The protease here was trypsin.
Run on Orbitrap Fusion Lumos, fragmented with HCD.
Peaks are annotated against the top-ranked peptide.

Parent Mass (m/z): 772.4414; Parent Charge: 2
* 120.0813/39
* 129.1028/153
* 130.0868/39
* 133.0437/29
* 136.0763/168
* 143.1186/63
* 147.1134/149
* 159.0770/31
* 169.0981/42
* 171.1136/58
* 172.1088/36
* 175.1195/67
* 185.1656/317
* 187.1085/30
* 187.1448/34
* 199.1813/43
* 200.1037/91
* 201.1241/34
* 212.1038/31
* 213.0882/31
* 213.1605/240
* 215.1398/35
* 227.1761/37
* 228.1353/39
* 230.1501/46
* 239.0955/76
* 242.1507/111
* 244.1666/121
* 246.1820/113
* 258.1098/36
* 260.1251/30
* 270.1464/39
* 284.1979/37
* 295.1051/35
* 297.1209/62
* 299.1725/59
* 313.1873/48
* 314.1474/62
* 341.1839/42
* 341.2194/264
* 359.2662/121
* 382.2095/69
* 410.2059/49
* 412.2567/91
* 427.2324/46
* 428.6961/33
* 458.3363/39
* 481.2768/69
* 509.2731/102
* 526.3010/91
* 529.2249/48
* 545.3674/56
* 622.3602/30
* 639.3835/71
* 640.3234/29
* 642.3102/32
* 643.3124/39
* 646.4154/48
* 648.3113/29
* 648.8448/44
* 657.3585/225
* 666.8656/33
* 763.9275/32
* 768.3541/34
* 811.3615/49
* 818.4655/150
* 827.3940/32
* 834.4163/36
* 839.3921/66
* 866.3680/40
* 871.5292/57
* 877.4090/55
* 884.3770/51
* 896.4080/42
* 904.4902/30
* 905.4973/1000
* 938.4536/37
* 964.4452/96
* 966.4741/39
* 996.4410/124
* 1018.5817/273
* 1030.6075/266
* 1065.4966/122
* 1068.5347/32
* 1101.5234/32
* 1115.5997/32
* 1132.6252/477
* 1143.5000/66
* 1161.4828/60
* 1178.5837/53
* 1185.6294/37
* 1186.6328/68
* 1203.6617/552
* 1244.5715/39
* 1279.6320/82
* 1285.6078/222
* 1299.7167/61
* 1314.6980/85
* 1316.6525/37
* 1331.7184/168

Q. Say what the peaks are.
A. 147.1134 is y1 +K; 246.1820 is y2 +V; 359.2662 is y3 +I; 458.3363 is y4 +V; 545.3674 is y5 +S; 646.4154 is y6 +T; 818.4655 is y7 +D[+57.0215]; 905.4973 is y8 +S; 1018.5817 is y9 +I; 1132.6252 is y10 +N; 1203.6617 is y11 +A; 1331.7184 is y12 +Q; 213.1605 is b2 +VL; 341.2194 is b3 +Q; 412.2567 is b4 +A; 526.3010 is b5 +N; 639.3835 is b6 +I; 129.1028 is y1-H2O; 130.0868 is y1-NH3; 1115.5997 is y10-NH3; 1186.6328 is y11-NH3; 1314.6980 is y12-NH3; 657.3585 is y12-H2O 2+; 509.2731 is b5-NH3; 622.3602 is b6-NH3; 1068.5347 is b10-H2O; 185.1656 is a2; 763.9275 is p-NH3 2+; 169.0981 is internal SV-H2O; 172.1088 is internal QA-CO; 187.1085 is internal SV; 200.1037 is internal QA; 201.1241 is internal IS; 228.1353 is internal NI; 242.1507 is internal LQ; 299.1725 is internal ANI; 313.1873 is internal LQA; 314.1474 is internal QAN; 427.2324 is internal LQAN

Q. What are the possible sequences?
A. VLQANISD[+57.0215]TSVIVK
Assignment confidence: 0.90
Next best: none close

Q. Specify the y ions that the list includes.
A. y1, y2, y3, y4, y5, y6, y7, y8, y9, y10, y11 and y12.

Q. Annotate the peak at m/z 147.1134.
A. m/z 147.1134 represents y1, namely the last residue (K), charge 1+.